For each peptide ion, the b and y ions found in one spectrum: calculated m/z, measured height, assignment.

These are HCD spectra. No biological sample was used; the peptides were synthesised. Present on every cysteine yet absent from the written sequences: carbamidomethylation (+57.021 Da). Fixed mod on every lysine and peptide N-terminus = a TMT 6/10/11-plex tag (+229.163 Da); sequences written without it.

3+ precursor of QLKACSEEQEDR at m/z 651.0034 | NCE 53
• 175.12: 100 [y1]
• 274.13: 1 [y4^2]
• 290.15: 35 [y2]
• 358.23: 72 [b1]
• 414.79: 13 [b3^2]
• 419.19: 4 [y3]
• 450.31: 8 [b4^2]
• 471.31: 18 [b2]
• 530.32: 6 [b5^2]
• 547.25: 10 [y4]
• 573.84: 3 [b6^2]
• 638.36: 2 [b7^2]
• 676.29: 6 [y5]
• 828.57: 2 [b3]
• 892.36: 2 [y7]
• 1052.39: 1 [y8]
• 1123.43: 2 [y9]

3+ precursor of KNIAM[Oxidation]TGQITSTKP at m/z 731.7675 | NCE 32
• 351.24: 6 [b2^2]
• 407.78: 19 [b3^2]
• 443.30: 31 [b4^2]
• 473.33: 19 [y2]
• 516.82: 31 [b5^2]
• 567.34: 19 [b6^2]
• 574.38: 19 [y3]
• 595.85: 25 [b7^2]
• 659.88: 100 [b8^2]
• 661.41: 50 [y4]
• 716.42: 56 [b9^2]
• 762.46: 100 [y5]
• 766.95: 19 [b10^2]
• 875.54: 25 [y6]
• 885.59: 6 [b4]
• 1003.60: 6 [y7]
• 1060.62: 19 [y8]
• 1161.67: 12 [y9]

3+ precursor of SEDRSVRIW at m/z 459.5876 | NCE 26
• 205.10: 8 [y1]
• 317.20: 3 [b1]
• 318.18: 2 [y2]
• 359.19: 10 [b4^2]
• 402.71: 3 [b5^2]
• 408.75: 42 [y6^2]
• 446.24: 46 [b2]
• 452.24: 5 [b6^2]
• 466.26: 100 [y7^2]
• 474.28: 6 [y3]
• 530.29: 3 [b7^2]
• 530.78: 2 [y8^2]
• 561.27: 25 [b3]
• 573.35: 6 [y4]
• 586.83: 2 [b8^2]
• 660.38: 14 [y5]

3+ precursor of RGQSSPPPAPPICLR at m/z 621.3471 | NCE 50
• 175.12: 100 [y1]
• 193.64: 9 [b1^2]
• 222.15: 12 [b2^2]
• 286.18: 14 [b3^2]
• 288.20: 16 [y2]
• 329.70: 23 [b4^2]
• 373.21: 31 [b5^2]
• 378.22: 14 [y6^2]
• 386.27: 21 [b1]
• 421.74: 23 [b6^2]
• 443.29: 38 [b2]
• 448.23: 19 [y3]
• 470.26: 30 [b7^2]
• 518.79: 7 [b8^2]
• 559.31: 3 [y10^2]
• 561.32: 21 [y4]
• 571.35: 13 [b3]
• 658.37: 70 [y5]
• 710.37: 16 [y13^2]
• 745.42: 13 [b5]
• 755.42: 43 [y6]
• 826.46: 15 [y7]
• 923.51: 33 [y8]
• 1020.57: 8 [y9]